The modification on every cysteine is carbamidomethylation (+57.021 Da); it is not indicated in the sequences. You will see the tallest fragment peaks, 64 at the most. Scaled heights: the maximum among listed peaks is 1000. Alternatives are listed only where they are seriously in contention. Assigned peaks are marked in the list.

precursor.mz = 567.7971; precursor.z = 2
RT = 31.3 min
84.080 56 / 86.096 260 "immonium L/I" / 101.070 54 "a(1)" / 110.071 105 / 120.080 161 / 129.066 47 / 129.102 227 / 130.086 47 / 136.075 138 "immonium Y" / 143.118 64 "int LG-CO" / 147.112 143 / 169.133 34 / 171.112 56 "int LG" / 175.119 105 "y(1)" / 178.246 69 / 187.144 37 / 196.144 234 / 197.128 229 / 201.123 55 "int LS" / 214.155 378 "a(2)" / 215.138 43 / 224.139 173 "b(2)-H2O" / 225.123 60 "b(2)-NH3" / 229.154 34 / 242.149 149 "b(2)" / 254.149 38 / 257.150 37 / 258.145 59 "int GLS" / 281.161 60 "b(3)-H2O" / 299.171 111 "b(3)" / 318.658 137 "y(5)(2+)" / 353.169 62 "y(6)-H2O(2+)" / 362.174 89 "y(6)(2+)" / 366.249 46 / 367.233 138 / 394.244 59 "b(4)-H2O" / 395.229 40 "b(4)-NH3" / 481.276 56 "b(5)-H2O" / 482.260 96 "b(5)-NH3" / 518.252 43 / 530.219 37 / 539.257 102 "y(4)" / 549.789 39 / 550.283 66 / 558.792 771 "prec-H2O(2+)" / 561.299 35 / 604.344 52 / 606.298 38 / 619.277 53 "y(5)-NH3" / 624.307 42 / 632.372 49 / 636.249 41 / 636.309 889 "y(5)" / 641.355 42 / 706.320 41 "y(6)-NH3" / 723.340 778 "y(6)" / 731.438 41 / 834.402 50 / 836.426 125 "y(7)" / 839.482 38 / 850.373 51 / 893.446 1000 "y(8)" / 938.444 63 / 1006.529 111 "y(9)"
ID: QLGLSPSNYR, confident
Modified residues: none | Formula: C49H79N15O16 | Calculated monoisotopic mass: 1133.5829 Da | Mass error: -2.9 ppm | Matched intensity: 71% | Bond coverage: 7 of 9 | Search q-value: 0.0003 | Precursor neutral mass: 1133.580 Da

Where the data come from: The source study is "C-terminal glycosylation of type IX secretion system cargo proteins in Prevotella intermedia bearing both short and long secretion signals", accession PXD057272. Sampled organism(s): Prevotella intermedia ATCC 25611 = DSM 20706. Peptides were generated by digestion with trypsin. The instrument was Orbitrap Fusion Lumos, and the fragmentation method was HCD.